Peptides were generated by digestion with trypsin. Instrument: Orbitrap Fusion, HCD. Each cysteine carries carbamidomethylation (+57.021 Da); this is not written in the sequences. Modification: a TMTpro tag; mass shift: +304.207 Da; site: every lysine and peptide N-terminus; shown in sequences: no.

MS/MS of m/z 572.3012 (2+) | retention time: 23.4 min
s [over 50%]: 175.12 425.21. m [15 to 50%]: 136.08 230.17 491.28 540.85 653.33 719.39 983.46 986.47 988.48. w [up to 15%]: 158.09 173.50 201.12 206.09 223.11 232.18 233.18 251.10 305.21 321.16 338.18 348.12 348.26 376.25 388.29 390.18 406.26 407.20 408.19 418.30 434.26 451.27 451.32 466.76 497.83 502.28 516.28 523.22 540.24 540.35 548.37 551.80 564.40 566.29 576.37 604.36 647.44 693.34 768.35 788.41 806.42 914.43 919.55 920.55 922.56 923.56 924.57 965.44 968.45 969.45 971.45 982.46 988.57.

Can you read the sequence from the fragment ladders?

The precursor is at m/z 572.3012, its charge is 2+, and its neutral mass is 1142.588 Da.

Starting from water plus a proton (19.018), the y series reads from the C-terminus:
y1 175.12: +156.10 = R
y2 338.18: +163.06 = Y
y3 425.21: +87.03 = S
y4 540.24: +115.03 = D
y5 653.33: +113.09 = L/I
y6 768.35: +115.02 = D
Final y -> MH+: 375.25 = A with the terminal +304.21

b series, N-terminal end first, starting from the mass of a proton (1.007):
b1 376.25: +375.24 = A with the terminal +304.21
b2 491.28: +115.03 = D
b3 604.36: +113.08 = L/I
b4 719.39: +115.03 = D
b5 806.42: +87.03 = S
Between the last b ion and the whole peptide (MH+ - H2O): 319.16 = a gap (could be R + Y, in either order)

The match is ADIDSYR (calculated mass 1142.589 Da). The mass differences alone cannot distinguish L from I.

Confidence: very strong
Peaks accounted for:
m/z 425.21: y3
m/z 175.12: y1
m/z 653.33: y5
m/z 491.28: b2
m/z 136.08: Imm-Y
m/z 719.39: b4
m/z 158.09: y1-NH3
m/z 223.11: SY-CO internal
m/z 305.21: cleaved tag
m/z 321.16: y2-NH3
m/z 408.19: y3-NH3
m/z 806.42: b5
m/z 338.18: y2
m/z 576.37: a3
m/z 604.36: b3
m/z 376.25: b1
m/z 788.41: b5-H2O
m/z 348.26: a1
m/z 251.10: SY internal
m/z 523.22: y4-NH3
m/z 768.35: y6
m/z 540.24: y4
m/z 407.20: y3-H2O